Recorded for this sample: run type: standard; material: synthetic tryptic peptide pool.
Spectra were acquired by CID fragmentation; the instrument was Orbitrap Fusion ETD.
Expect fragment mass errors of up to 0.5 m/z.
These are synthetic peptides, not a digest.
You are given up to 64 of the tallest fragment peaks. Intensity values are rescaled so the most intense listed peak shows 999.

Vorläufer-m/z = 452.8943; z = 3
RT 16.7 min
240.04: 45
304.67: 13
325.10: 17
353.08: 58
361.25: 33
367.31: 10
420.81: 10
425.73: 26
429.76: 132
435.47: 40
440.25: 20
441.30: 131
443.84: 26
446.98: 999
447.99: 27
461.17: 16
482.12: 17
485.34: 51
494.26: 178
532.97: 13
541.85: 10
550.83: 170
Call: QQLEHIM[+15.9949]ATNR 99%
Modifications: oxidation on M7; Elemental formula: C55H93N19O19S; Calculated mass: 1355.6616 Da; Matched intensity: 79%; Bond coverage: 4 of 10; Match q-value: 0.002; Precursor neutral mass: 1355.661 Da; Stretches of unproven order: I6-R11
Peak assignments:
mz,ion
240.04,b2-NH3+
361.25,y6++
429.76,y7++
446.98,parent-H2O+++
485.34,y8-H2O++
494.26,y8++
550.83,y9++